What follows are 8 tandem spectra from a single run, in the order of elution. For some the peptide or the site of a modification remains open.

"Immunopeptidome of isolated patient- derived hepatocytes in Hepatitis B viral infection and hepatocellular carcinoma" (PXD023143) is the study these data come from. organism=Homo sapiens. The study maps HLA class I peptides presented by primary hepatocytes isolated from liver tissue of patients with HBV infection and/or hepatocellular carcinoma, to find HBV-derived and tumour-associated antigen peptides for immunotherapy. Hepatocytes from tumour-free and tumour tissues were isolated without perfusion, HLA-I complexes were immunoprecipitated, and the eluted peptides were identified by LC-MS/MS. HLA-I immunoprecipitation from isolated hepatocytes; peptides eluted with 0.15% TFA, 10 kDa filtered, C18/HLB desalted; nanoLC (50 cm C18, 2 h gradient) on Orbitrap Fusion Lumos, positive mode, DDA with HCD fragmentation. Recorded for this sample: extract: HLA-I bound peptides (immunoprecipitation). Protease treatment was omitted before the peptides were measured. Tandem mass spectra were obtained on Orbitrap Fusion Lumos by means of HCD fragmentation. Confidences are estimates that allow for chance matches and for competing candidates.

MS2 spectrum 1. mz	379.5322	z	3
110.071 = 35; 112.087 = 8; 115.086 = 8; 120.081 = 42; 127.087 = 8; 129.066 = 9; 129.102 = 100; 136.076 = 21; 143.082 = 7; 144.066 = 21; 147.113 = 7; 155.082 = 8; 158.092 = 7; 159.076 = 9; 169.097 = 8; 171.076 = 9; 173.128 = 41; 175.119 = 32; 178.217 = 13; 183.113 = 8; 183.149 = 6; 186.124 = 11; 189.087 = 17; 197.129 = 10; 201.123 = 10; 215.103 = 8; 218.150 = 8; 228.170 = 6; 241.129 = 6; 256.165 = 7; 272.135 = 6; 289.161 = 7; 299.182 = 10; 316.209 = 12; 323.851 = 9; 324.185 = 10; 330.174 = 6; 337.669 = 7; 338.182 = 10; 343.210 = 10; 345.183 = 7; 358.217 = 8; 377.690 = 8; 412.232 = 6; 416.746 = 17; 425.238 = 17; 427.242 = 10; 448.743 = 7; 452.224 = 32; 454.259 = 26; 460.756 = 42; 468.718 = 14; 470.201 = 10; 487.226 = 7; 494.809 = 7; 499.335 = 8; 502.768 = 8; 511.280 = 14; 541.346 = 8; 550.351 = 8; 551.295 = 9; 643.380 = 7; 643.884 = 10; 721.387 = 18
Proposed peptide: DNTRVVYNR
Confidence in the match: very high, 99%
Protein's organism: Homo sapiens
Identified fragments:
110.071 = 35 n/a; 112.087 = 8 immonium R-NH3; 115.086 = 8 n/a; 120.081 = 42 n/a; 127.087 = 8 n/a; 129.066 = 9 n/a; 129.102 = 100 n/a; 136.076 = 21 immonium Y; 143.082 = 7 n/a; 144.066 = 21 n/a; 147.113 = 7 n/a; 155.082 = 8 n/a; 158.092 = 7 y1-NH3; 159.076 = 9 n/a; 169.097 = 8 n/a; 171.076 = 9 n/a; 173.128 = 41 n/a; 175.119 = 32 y1; 178.217 = 13 n/a; 183.113 = 8 n/a; 183.149 = 6 n/a; 186.124 = 11 n/a; 189.087 = 17 n/a; 197.129 = 10 n/a; 201.123 = 10 n/a; 215.103 = 8 n/a; 218.150 = 8 n/a; 228.170 = 6 n/a; 241.129 = 6 n/a; 256.165 = 7 n/a; 272.135 = 6 y2-NH3; 289.161 = 7 y2; 299.182 = 10 n/a; 316.209 = 12 n/a; 323.851 = 9 n/a; 324.185 = 10 n/a; 330.174 = 6 n/a; 337.669 = 7 n/a; 338.182 = 10 n/a; 343.210 = 10 n/a; 345.183 = 7 n/a; 358.217 = 8 n/a; 377.690 = 8 n/a; 412.232 = 6 n/a; 416.746 = 17 n/a; 425.238 = 17 n/a; 427.242 = 10 n/a; 448.743 = 7 n/a; 452.224 = 32 y3; 454.259 = 26 y7++; 460.756 = 42 n/a; 468.718 = 14 n/a; 470.201 = 10 b4-NH3; 487.226 = 7 b4; 494.809 = 7 n/a; 499.335 = 8 n/a; 502.768 = 8 y8-NH3++; 511.280 = 14 y8++; 541.346 = 8 n/a; 550.351 = 8 n/a; 551.295 = 9 y4; 643.380 = 7 n/a; 643.884 = 10 n/a; 721.387 = 18 n/a

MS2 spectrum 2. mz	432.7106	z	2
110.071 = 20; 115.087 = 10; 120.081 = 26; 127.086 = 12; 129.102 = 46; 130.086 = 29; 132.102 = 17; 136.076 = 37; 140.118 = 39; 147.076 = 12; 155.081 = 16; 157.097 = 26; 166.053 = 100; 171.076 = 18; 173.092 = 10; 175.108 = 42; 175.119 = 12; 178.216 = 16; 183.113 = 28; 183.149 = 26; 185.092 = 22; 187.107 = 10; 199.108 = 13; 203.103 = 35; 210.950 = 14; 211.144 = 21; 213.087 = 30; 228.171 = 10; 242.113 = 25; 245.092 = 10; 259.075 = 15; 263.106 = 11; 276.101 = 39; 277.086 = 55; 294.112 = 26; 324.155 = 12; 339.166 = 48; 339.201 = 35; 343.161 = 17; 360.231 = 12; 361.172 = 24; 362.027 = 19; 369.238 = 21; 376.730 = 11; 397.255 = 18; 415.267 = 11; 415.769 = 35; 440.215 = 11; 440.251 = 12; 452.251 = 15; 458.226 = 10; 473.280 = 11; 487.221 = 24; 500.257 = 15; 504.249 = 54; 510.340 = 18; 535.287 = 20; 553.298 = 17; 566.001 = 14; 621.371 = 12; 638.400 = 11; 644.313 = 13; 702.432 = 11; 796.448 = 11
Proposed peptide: TTGTPLQM(+15.99)
Confidence in the match: high, 95%
Protein's organism: Homo sapiens
Identified fragments:
110.071 = 20 n/a; 115.087 = 10 n/a; 120.081 = 26 n/a; 127.086 = 12 n/a; 129.102 = 46 n/a; 130.086 = 29 n/a; 132.102 = 17 n/a; 136.076 = 37 n/a; 140.118 = 39 n/a; 147.076 = 12 n/a; 155.081 = 16 n/a; 157.097 = 26 n/a; 166.053 = 100 y1; 171.076 = 18 n/a; 173.092 = 10 n/a; 175.108 = 42 a2; 175.119 = 12 n/a; 178.216 = 16 n/a; 183.113 = 28 n/a; 183.149 = 26 n/a; 185.092 = 22 b2-H2O; 187.107 = 10 n/a; 199.108 = 13 n/a; 203.103 = 35 b2; 210.950 = 14 n/a; 211.144 = 21 n/a; 213.087 = 30 n/a; 228.171 = 10 n/a; 242.113 = 25 b3-H2O; 245.092 = 10 n/a; 259.075 = 15 n/a; 263.106 = 11 n/a; 276.101 = 39 y2-H2O; 277.086 = 55 y2-NH3; 294.112 = 26 y2; 324.155 = 12 n/a; 339.166 = 48 n/a; 339.201 = 35 int. PLQ; 343.161 = 17 b4-H2O; 360.231 = 12 n/a; 361.172 = 24 b4; 362.027 = 19 n/a; 369.238 = 21 n/a; 376.730 = 11 n/a; 397.255 = 18 n/a; 415.267 = 11 n/a; 415.769 = 35 n/a; 440.215 = 11 b5-H2O; 440.251 = 12 y4-CH4SO; 452.251 = 15 n/a; 458.226 = 10 b5; 473.280 = 11 n/a; 487.221 = 24 y4-NH3; 500.257 = 15 n/a; 504.249 = 54 y4; 510.340 = 18 n/a; 535.287 = 20 n/a; 553.298 = 17 b6-H2O; 566.001 = 14 n/a; 621.371 = 12 n/a; 638.400 = 11 n/a; 644.313 = 13 y6-H2O; 702.432 = 11 n/a; 796.448 = 11 n/a

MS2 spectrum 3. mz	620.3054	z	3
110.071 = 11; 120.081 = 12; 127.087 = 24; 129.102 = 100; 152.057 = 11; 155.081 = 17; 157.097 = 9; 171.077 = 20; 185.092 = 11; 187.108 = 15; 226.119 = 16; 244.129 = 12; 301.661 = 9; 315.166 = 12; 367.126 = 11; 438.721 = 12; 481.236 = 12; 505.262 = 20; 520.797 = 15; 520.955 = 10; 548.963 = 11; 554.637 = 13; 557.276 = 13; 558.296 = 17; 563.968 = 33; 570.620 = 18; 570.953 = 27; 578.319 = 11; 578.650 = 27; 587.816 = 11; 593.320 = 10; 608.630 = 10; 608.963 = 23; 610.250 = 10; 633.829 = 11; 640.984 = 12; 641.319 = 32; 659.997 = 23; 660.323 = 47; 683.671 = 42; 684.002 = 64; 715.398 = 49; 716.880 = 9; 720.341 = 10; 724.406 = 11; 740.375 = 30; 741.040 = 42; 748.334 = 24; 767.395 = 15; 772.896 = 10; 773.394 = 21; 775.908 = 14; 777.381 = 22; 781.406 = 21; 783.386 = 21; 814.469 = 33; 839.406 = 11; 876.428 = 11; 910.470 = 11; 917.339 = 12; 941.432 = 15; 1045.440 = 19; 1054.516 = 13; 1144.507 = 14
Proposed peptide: no peptide assigned

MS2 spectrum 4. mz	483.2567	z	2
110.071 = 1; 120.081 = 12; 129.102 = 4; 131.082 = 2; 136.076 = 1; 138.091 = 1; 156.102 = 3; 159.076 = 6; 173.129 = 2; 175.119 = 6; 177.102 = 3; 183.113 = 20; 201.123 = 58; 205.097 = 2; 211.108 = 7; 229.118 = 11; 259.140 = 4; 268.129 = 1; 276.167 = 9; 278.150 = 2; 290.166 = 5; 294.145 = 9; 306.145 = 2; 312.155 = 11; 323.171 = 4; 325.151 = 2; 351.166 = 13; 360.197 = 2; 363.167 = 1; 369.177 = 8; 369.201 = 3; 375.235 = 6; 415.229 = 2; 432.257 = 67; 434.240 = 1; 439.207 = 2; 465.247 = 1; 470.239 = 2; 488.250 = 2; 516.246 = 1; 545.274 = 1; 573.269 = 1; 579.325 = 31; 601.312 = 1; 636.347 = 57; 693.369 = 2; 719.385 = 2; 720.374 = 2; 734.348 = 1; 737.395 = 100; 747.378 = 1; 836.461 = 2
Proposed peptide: EVTNFRSL
Confidence in the match: high, 95%
Protein's organism: Homo sapiens
Identified fragments:
110.071 = 1 n/a; 120.081 = 12 immonium F; 129.102 = 4 n/a; 131.082 = 2 n/a; 136.076 = 1 n/a; 138.091 = 1 n/a; 156.102 = 3 n/a; 159.076 = 6 n/a; 173.129 = 2 n/a; 175.119 = 6 n/a; 177.102 = 3 n/a; 183.113 = 20 n/a; 201.123 = 58 a2; 205.097 = 2 n/a; 211.108 = 7 b2-H2O; 229.118 = 11 b2; 259.140 = 4 n/a; 268.129 = 1 n/a; 276.167 = 9 n/a; 278.150 = 2 n/a; 290.166 = 5 n/a; 294.145 = 9 n/a; 306.145 = 2 n/a; 312.155 = 11 b3-H2O; 323.171 = 4 n/a; 325.151 = 2 n/a; 351.166 = 13 n/a; 360.197 = 2 y6-H2O++; 363.167 = 1 int. TNF; 369.177 = 8 n/a; 369.201 = 3 y6++; 375.235 = 6 y3; 415.229 = 2 n/a; 432.257 = 67 n/a; 434.240 = 1 n/a; 439.207 = 2 n/a; 465.247 = 1 n/a; 470.239 = 2 n/a; 488.250 = 2 n/a; 516.246 = 1 n/a; 545.274 = 1 n/a; 573.269 = 1 b5-H2O; 579.325 = 31 n/a; 601.312 = 1 n/a; 636.347 = 57 y5; 693.369 = 2 n/a; 719.385 = 2 y6-H2O; 720.374 = 2 y6-NH3; 734.348 = 1 n/a; 737.395 = 100 y6; 747.378 = 1 b6; 836.461 = 2 y7

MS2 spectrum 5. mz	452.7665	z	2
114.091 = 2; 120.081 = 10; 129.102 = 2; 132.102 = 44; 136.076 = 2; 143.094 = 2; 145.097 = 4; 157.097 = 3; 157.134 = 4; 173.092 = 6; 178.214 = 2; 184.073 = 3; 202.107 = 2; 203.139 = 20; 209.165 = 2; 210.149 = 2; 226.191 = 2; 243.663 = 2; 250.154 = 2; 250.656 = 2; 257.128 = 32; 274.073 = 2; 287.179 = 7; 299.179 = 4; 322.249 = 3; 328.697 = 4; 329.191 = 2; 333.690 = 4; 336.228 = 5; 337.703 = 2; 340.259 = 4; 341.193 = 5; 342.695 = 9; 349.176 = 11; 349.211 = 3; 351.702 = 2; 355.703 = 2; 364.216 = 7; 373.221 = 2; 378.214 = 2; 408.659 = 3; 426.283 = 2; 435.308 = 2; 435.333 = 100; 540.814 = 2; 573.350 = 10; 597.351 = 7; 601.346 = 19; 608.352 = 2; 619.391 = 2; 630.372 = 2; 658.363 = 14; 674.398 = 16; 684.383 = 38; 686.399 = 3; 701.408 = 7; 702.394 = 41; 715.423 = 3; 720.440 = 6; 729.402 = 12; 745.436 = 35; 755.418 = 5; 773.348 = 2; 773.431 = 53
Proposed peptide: VRGIFEAL
Confidence in the match: low, 45%
Identified fragments:
114.091 = 2 y1-H2O; 120.081 = 10 immonium F; 129.102 = 2 n/a; 132.102 = 44 y1; 136.076 = 2 n/a; 143.094 = 2 n/a; 145.097 = 4 n/a; 157.097 = 3 n/a; 157.134 = 4 n/a; 173.092 = 6 n/a; 178.214 = 2 n/a; 184.073 = 3 n/a; 202.107 = 2 n/a; 203.139 = 20 y2; 209.165 = 2 n/a; 210.149 = 2 n/a; 226.191 = 2 n/a; 243.663 = 2 n/a; 250.154 = 2 n/a; 250.656 = 2 n/a; 257.128 = 32 n/a; 274.073 = 2 n/a; 287.179 = 7 b5++; 299.179 = 4 n/a; 322.249 = 3 n/a; 328.697 = 4 n/a; 329.191 = 2 n/a; 333.690 = 4 n/a; 336.228 = 5 n/a; 337.703 = 2 n/a; 340.259 = 4 n/a; 341.193 = 5 n/a; 342.695 = 9 b6-H2O++; 349.176 = 11 n/a; 349.211 = 3 n/a; 351.702 = 2 b6++; 355.703 = 2 n/a; 364.216 = 7 n/a; 373.221 = 2 n/a; 378.214 = 2 b7-H2O++; 408.659 = 3 n/a; 426.283 = 2 b4; 435.308 = 2 n/a; 435.333 = 100 n/a; 540.814 = 2 n/a; 573.350 = 10 b5; 597.351 = 7 n/a; 601.346 = 19 n/a; 608.352 = 2 n/a; 619.391 = 2 n/a; 630.372 = 2 n/a; 658.363 = 14 n/a; 674.398 = 16 a6; 684.383 = 38 b6-H2O; 686.399 = 3 n/a; 701.408 = 7 n/a; 702.394 = 41 b6; 715.423 = 3 n/a; 720.440 = 6 n/a; 729.402 = 12 n/a; 745.436 = 35 a7; 755.418 = 5 b7-H2O; 773.348 = 2 n/a; 773.431 = 53 b7

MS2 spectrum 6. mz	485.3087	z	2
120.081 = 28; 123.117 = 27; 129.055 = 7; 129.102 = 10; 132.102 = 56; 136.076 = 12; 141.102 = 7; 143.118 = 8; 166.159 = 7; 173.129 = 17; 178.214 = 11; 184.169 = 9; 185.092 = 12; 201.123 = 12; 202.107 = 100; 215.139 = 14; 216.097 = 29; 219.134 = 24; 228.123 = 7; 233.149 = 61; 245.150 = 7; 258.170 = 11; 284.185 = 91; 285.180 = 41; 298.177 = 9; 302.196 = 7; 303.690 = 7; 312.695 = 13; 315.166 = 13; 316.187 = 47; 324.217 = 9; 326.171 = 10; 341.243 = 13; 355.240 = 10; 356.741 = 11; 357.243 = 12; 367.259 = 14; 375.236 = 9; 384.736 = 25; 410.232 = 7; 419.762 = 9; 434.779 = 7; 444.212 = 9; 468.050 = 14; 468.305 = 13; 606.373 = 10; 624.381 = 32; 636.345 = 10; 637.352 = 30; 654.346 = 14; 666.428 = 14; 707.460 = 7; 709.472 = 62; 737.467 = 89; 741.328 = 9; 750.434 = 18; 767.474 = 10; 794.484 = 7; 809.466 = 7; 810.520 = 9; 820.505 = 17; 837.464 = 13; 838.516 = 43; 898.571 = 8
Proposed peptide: APVRISITL
Confidence in the match: moderate, 75%
Identified fragments:
120.081 = 28 n/a; 123.117 = 27 n/a; 129.055 = 7 n/a; 129.102 = 10 n/a; 132.102 = 56 y1; 136.076 = 12 n/a; 141.102 = 7 a2; 143.118 = 8 n/a; 166.159 = 7 n/a; 173.129 = 17 n/a; 178.214 = 11 n/a; 184.169 = 9 n/a; 185.092 = 12 n/a; 201.123 = 12 n/a; 202.107 = 100 n/a; 215.139 = 14 y2-H2O; 216.097 = 29 n/a; 219.134 = 24 n/a; 228.123 = 7 n/a; 233.149 = 61 y2; 245.150 = 7 n/a; 258.170 = 11 n/a; 284.185 = 91 n/a; 285.180 = 41 n/a; 298.177 = 9 n/a; 302.196 = 7 n/a; 303.690 = 7 b6-H2O++; 312.695 = 13 b6++; 315.166 = 13 n/a; 316.187 = 47 n/a; 324.217 = 9 n/a; 326.171 = 10 n/a; 341.243 = 13 n/a; 355.240 = 10 n/a; 356.741 = 11 n/a; 357.243 = 12 n/a; 367.259 = 14 n/a; 375.236 = 9 n/a; 384.736 = 25 n/a; 410.232 = 7 n/a; 419.762 = 9 b8++; 434.779 = 7 n/a; 444.212 = 9 n/a; 468.050 = 14 n/a; 468.305 = 13 n/a; 606.373 = 10 b6-H2O; 624.381 = 32 b6; 636.345 = 10 n/a; 637.352 = 30 n/a; 654.346 = 14 n/a; 666.428 = 14 int. PVRISI; 707.460 = 7 n/a; 709.472 = 62 a7; 737.467 = 89 b7; 741.328 = 9 n/a; 750.434 = 18 n/a; 767.474 = 10 n/a; 794.484 = 7 n/a; 809.466 = 7 n/a; 810.520 = 9 a8; 820.505 = 17 b8-H2O; 837.464 = 13 n/a; 838.516 = 43 b8; 898.571 = 8 y8

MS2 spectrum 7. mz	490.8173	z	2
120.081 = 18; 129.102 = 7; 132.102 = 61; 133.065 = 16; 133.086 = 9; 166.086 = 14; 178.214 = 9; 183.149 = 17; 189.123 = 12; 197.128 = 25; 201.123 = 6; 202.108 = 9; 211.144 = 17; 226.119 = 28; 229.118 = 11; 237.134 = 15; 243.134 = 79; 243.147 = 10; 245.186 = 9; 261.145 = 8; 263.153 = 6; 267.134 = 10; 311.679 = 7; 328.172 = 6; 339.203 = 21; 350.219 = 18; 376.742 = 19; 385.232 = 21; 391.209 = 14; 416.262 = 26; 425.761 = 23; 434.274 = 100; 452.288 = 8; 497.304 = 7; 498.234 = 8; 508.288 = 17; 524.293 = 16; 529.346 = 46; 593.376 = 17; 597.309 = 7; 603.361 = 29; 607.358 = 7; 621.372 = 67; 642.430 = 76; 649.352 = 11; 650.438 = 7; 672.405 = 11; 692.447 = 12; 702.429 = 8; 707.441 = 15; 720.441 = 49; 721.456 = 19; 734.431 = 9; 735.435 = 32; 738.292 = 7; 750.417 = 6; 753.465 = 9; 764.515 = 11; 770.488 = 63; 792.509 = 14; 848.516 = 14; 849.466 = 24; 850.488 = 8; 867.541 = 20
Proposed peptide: LPQLLGRAL
Confidence in the match: very high, 98%
Protein's organism: Homo sapiens
Identified fragments:
120.081 = 18 n/a; 129.102 = 7 n/a; 132.102 = 61 y1; 133.065 = 16 n/a; 133.086 = 9 n/a; 166.086 = 14 n/a; 178.214 = 9 n/a; 183.149 = 17 a2; 189.123 = 12 n/a; 197.128 = 25 n/a; 201.123 = 6 n/a; 202.108 = 9 n/a; 211.144 = 17 b2; 226.119 = 28 n/a; 229.118 = 11 n/a; 237.134 = 15 n/a; 243.134 = 79 n/a; 243.147 = 10 n/a; 245.186 = 9 n/a; 261.145 = 8 n/a; 263.153 = 6 n/a; 267.134 = 10 n/a; 311.679 = 7 n/a; 328.172 = 6 n/a; 339.203 = 21 b3; 350.219 = 18 n/a; 376.742 = 19 n/a; 385.232 = 21 n/a; 391.209 = 14 n/a; 416.262 = 26 y4; 425.761 = 23 y8-NH3++; 434.274 = 100 y8++; 452.288 = 8 b4; 497.304 = 7 n/a; 498.234 = 8 n/a; 508.288 = 17 n/a; 524.293 = 16 n/a; 529.346 = 46 y5; 593.376 = 17 n/a; 597.309 = 7 n/a; 603.361 = 29 n/a; 607.358 = 7 n/a; 621.372 = 67 n/a; 642.430 = 76 y6; 649.352 = 11 n/a; 650.438 = 7 n/a; 672.405 = 11 n/a; 692.447 = 12 n/a; 702.429 = 8 n/a; 707.441 = 15 n/a; 720.441 = 49 n/a; 721.456 = 19 n/a; 734.431 = 9 n/a; 735.435 = 32 n/a; 738.292 = 7 n/a; 750.417 = 6 n/a; 753.465 = 9 y7-NH3; 764.515 = 11 n/a; 770.488 = 63 y7; 792.509 = 14 n/a; 848.516 = 14 n/a; 849.466 = 24 n/a; 850.488 = 8 n/a; 867.541 = 20 y8

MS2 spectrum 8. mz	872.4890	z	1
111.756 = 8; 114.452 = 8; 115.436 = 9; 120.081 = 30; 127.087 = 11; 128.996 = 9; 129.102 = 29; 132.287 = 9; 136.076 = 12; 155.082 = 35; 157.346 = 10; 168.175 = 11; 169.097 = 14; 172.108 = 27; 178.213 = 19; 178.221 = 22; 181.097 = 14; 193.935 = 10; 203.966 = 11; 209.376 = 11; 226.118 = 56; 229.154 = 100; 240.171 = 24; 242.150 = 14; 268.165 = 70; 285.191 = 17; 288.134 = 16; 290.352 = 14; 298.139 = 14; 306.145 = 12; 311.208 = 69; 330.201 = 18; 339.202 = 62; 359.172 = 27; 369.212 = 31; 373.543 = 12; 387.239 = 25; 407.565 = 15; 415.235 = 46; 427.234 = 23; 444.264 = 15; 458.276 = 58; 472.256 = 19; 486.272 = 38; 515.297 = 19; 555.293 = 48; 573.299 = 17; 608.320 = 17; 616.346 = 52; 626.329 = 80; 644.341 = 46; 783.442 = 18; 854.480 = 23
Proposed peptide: APGLFGTPL
Confidence in the match: high, 95%
Protein's organism: Homo sapiens
Identified fragments:
111.756 = 8 n/a; 114.452 = 8 n/a; 115.436 = 9 n/a; 120.081 = 30 immonium F; 127.087 = 11 n/a; 128.996 = 9 n/a; 129.102 = 29 n/a; 132.287 = 9 n/a; 136.076 = 12 n/a; 155.082 = 35 n/a; 157.346 = 10 n/a; 168.175 = 11 n/a; 169.097 = 14 b2; 172.108 = 27 n/a; 178.213 = 19 n/a; 178.221 = 22 n/a; 181.097 = 14 n/a; 193.935 = 10 n/a; 203.966 = 11 n/a; 209.376 = 11 n/a; 226.118 = 56 b3; 229.154 = 100 y2; 240.171 = 24 n/a; 242.150 = 14 n/a; 268.165 = 70 int. PGL; 285.191 = 17 n/a; 288.134 = 16 int. FGT-H2O; 290.352 = 14 n/a; 298.139 = 14 n/a; 306.145 = 12 int. FGT; 311.208 = 69 a4; 330.201 = 18 y3; 339.202 = 62 b4; 359.172 = 27 n/a; 369.212 = 31 y4-H2O; 373.543 = 12 n/a; 387.239 = 25 n/a; 407.565 = 15 n/a; 415.235 = 46 int. PGLF; 427.234 = 23 n/a; 444.264 = 15 n/a; 458.276 = 58 a5; 472.256 = 19 int. PGLFG; 486.272 = 38 b5; 515.297 = 19 n/a; 555.293 = 48 n/a; 573.299 = 17 int. PGLFGT; 608.320 = 17 n/a; 616.346 = 52 a7; 626.329 = 80 b7-H2O; 644.341 = 46 b7; 783.442 = 18 y8-H2O; 854.480 = 23 parent-H2O